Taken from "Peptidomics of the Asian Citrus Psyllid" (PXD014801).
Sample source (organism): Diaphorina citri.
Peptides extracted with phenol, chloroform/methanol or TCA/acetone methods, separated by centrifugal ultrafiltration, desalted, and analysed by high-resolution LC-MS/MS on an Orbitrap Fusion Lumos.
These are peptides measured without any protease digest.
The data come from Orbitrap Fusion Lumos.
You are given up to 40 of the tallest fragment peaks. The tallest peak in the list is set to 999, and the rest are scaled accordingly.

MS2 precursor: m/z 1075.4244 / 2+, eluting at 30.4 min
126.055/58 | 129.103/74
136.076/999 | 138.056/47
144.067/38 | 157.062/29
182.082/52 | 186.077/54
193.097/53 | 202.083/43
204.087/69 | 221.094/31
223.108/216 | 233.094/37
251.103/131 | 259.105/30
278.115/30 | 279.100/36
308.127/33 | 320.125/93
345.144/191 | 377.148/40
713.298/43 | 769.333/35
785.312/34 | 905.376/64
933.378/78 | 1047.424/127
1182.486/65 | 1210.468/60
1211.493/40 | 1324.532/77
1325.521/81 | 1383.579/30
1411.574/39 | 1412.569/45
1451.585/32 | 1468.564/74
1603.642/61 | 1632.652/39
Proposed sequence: YDYDRGYNYNSGYSSYY
ID confidence: confident
Modifications: none
Elemental formula: C98H120N22O34
Calculated monoisotopic mass: 2148.8337 Da
Mass error: +0.2 ppm
Intensity explained: 67%
Backbone bonds with an ion: 10 of 16
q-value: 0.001
Species: Diaphorina citri
Measured neutral mass: 2148.834 Da
Annotation: 136.08: imm(Y), 182.08: y1, 193.10: int(GY-CO), 202.08: int(NS), 221.09: int(GY), 251.10: a2, 259.11: int(NSG), 278.12: int(YN), 279.10: b2, 308.13: int(SGY), 345.14: y2, 713.30: b5, 933.38: b7, 1047.42: b8, 1182.49: a9, 1210.47: b9, 1324.53: b10, 1411.57: b11, 1412.57: b11 isotope, 1451.59: b12-NH3, 1468.56: b12